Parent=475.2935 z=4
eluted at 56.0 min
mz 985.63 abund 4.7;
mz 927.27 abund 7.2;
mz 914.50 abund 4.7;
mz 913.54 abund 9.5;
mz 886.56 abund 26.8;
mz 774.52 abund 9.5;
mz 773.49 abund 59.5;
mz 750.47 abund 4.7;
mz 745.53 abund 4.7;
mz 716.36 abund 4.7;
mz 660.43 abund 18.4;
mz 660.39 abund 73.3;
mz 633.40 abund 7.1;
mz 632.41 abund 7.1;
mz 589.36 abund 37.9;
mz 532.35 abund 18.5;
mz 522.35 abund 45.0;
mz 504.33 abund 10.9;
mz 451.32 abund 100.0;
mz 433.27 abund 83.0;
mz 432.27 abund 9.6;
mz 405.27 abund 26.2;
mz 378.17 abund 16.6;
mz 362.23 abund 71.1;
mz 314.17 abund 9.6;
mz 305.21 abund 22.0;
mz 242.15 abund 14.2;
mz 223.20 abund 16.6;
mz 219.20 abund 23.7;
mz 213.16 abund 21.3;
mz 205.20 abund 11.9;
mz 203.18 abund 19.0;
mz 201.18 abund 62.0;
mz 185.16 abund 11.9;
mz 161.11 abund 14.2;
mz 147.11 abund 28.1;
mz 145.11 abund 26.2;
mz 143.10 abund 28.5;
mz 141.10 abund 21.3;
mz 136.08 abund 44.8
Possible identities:
#1 [+304.2054]-GAVGALLVYDIAK[+304.2054] | confident
Modified residues: an iTRAQ 8-plex tag on the N-terminus and an iTRAQ 8-plex tag on K13 | Molecular formula: C74[13C]14H148N20[15N]2O23 | Precursor mass error: -2.6 ppm | Cleavages seen: 11 of 12 | Order not shown by the fragments: D10-I11
Assigned peaks: 136.08 (immonium Y); 213.16 (internal LV); 242.15 (internal GAL); 305.21 (cleaved tag); 362.23 (b1); 378.17 (internal VYD); 405.27 (a2); 433.27 (b2); 451.32 (y1); 522.35 (y2); 532.35 (b3); 589.36 (b4); 632.41 (a5); 660.39 (b5); 750.47 (y4); 773.49 (b6); 886.56 (b7); 913.54 (y5); 985.63 (b8)

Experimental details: In terms of species, the sample is from Homo sapiens. Conditions of this sample: strain: Calu-3; material: cells. Protease for the digest: trypsin. Measurements were performed with TripleTOF 5600 as the instrument.